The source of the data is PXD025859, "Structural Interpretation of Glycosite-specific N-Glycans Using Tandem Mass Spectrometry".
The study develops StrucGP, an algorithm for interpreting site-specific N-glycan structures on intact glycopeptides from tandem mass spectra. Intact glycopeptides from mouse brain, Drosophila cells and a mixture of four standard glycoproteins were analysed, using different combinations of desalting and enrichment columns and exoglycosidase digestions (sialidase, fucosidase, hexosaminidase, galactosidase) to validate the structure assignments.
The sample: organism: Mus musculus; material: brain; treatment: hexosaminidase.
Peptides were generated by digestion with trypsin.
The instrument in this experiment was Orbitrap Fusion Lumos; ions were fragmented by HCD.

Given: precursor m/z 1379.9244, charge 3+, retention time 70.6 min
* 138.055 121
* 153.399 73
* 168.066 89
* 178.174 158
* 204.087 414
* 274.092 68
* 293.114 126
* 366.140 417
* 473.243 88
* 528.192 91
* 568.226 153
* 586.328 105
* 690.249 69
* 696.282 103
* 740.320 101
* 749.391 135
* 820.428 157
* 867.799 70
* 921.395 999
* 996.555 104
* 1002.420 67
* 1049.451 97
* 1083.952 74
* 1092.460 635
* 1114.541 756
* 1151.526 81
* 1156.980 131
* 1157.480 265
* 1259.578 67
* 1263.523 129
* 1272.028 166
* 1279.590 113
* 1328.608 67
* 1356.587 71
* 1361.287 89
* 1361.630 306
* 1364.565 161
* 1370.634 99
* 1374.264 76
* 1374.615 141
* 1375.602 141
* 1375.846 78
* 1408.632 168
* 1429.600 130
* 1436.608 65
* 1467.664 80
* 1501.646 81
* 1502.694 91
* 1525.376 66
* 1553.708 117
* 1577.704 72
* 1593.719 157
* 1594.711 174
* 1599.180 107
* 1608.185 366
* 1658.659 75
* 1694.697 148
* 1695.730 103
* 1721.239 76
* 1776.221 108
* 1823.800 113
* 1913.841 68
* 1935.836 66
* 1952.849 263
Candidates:
1) LMEVLYASEEHESHTEEHEGEEQVHEQPQQQEEY: tentative
Observed mass: 4136.751 Da
Labelled peaks:
568.226  y(4)
696.282  y(5)
921.395  y(7)
1049.451  y(8)
473.243  b(4)
586.328  b(5)
749.391  b(6)
820.428  b(7)
293.114  y(2)-H2O
740.320  int PQQQEE